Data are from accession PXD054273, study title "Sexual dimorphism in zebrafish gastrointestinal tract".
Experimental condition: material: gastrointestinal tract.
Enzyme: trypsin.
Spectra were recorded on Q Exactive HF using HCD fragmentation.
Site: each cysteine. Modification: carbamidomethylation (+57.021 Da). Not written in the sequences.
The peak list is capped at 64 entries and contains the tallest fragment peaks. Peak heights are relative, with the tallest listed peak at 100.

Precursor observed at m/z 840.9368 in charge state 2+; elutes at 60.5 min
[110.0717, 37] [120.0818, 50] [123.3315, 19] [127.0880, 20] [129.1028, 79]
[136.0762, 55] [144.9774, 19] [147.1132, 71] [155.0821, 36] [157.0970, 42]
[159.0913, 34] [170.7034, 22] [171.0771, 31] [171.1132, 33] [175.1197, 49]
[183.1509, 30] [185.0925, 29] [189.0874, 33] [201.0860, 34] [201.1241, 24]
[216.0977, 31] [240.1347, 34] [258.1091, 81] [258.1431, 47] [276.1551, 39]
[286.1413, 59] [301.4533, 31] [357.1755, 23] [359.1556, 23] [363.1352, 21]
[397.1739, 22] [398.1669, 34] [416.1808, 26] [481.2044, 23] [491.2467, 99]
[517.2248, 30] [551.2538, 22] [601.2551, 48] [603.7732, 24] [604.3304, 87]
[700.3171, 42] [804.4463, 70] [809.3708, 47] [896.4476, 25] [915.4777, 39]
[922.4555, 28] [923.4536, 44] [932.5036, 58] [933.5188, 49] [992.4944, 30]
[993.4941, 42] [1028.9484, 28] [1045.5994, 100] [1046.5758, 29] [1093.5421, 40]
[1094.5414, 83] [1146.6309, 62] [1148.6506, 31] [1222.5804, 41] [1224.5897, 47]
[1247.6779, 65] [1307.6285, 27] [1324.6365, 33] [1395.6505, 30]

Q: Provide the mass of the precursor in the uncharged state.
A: 1679.859 Da, where the mass equals 2 times (m/z − 1.00728).

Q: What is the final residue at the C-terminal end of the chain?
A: Lysine, written K.

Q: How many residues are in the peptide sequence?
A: The peptide has 16 residues.

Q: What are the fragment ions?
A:
* 147.11 = y1 +K
* 276.16 = y2 +E
* 491.25 = y4 +SQ
* 604.33 = y5 +L
* 804.45 = y7 +SI
* 932.50 = y8 +Q
* 1045.60 = y9 +L
* 1146.63 = y10 +T
* 1247.68 = y11 +T
* 189.09 = b2 +TS
* 129.10 = y1-H2O
* 258.14 = y2-H2O
* 915.48 = y8-NH3
* 171.08 = b2-H2O
* 258.11 = b3-H2O
* 416.18 = b5-H2O
* 517.22 = b6-H2O

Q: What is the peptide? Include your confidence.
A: TSSGTTTLQSILSQEK (prob. 99%)